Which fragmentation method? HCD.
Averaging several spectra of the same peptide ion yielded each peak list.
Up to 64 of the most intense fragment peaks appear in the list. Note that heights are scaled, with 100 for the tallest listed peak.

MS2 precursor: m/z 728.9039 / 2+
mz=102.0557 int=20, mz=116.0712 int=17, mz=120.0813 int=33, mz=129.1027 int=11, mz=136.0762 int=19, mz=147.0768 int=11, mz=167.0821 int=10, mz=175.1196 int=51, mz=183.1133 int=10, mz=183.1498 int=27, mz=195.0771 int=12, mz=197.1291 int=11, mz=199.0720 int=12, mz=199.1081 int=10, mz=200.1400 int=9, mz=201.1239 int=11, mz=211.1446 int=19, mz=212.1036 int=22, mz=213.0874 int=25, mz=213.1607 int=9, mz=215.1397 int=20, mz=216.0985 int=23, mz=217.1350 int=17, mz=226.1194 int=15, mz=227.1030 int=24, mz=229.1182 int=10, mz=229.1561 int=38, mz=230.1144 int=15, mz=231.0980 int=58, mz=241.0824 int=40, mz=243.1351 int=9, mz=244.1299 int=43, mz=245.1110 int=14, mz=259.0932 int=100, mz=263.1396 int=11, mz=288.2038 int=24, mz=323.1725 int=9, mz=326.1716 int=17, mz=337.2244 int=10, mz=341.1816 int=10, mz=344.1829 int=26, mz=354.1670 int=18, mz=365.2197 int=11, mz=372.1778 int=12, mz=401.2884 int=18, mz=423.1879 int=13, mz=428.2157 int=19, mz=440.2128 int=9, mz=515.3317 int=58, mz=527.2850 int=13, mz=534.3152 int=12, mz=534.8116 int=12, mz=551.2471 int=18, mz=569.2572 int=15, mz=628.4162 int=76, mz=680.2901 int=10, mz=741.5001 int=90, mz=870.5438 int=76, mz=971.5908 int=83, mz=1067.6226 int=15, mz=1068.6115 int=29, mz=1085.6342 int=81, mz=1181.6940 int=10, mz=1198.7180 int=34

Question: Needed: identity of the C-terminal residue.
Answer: Arginine, R.

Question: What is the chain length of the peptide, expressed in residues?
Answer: Residues: 12.

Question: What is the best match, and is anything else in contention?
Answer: EELNTELLNLLR (99%)

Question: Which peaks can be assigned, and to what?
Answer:
* 175.1196 = y1
* 288.2038 = y2
* 401.2884 = y3
* 515.3317 = y4
* 628.4162 = y5
* 741.5001 = y6
* 870.5438 = y7
* 971.5908 = y8
* 1085.6342 = y9
* 1198.7180 = y10
* 259.0932 = b2
* 372.1778 = b3
* 1067.6226 = y9-H2O
* 1068.6115 = y9-NH3
* 534.3152 = y9-H2O^2
* 534.8116 = y9-NH3^2
* 1181.6940 = y10-NH3
* 241.0824 = b2-H2O
* 354.1670 = b3-H2O
* 569.2572 = b5-H2O
* 102.0557 = a1
* 231.0980 = a2
* 344.1829 = a3
* 215.1397 = int(EL-CO)
* 216.0985 = int(NT)
* 243.1351 = int(EL)

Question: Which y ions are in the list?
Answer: y1, y2, y3, y4, y5, y6, y7, y8, y9 and y10.

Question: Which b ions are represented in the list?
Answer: b2 and b3.

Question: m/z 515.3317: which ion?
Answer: Ion y4 is the peak at m/z 515.3317: the last 4 residues (NLLR), charge 1+.